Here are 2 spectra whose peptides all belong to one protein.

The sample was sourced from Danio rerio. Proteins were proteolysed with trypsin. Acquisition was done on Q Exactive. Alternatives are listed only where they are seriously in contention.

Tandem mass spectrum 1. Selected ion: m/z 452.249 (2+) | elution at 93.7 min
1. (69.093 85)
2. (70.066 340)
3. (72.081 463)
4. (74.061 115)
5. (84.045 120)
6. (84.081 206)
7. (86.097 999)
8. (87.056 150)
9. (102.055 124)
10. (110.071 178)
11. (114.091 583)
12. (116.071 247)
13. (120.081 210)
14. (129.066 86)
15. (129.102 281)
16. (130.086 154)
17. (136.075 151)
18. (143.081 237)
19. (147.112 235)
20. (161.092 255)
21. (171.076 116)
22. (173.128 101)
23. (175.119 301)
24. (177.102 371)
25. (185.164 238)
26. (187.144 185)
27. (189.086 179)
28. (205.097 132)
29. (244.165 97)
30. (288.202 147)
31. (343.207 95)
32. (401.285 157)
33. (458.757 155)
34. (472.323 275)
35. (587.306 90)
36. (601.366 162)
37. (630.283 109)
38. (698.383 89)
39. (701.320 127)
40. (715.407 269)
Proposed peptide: STNEALLR - firm, 99%
Fragment annotation:
* 175.119 = y1
* 288.202 = y2
* 401.285 = y3
* 472.323 = y4
* 601.366 = y5
* 715.407 = y6
* 189.086 = b2
* 698.383 = y6-NH3
* 171.076 = b2-H2O
* 161.092 = a2
* 74.061 = Imm-T
* 84.045 = Imm-E-H2O
* 86.097 = Imm-L/I
* 87.056 = Imm-N
* 102.055 = Imm-E

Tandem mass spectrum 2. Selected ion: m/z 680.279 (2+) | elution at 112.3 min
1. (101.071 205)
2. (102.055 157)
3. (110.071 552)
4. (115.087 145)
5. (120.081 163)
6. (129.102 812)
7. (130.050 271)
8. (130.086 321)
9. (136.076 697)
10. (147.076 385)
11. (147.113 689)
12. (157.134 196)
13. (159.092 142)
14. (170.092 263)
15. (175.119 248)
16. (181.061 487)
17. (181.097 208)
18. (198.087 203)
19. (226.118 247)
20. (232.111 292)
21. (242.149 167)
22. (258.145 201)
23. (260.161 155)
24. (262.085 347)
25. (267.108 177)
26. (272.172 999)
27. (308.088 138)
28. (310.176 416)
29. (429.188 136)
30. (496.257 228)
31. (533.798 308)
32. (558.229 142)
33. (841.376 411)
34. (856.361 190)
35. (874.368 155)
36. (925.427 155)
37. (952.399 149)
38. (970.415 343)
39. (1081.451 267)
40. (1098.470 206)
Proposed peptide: NM[Oxidation]QESEEWYK - firm, 99%
Fragment annotation:
* 147.113 = y1
* 310.176 = y2
* 496.257 = y3
* 841.376 = y6
* 970.415 = y7
* 1098.470 = y8
* 262.085 = b2
* 129.102 = y1-H2O
* 130.086 = y1-NH3
* 952.399 = y7-H2O
* 1081.451 = y8-NH3
* 198.087 = b2-CH4SO
* 101.071 = Imm-Q
* 102.055 = Imm-E
* 136.076 = Imm-Y
* 159.092 = Imm-W

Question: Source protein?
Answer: Peripherin (prph, Q502Q7).

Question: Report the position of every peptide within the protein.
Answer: NMQESEEWYK (258-267), STNEALLR (310-317).

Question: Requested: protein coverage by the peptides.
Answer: The coverage comes to 18 of 442 residues, or 4%.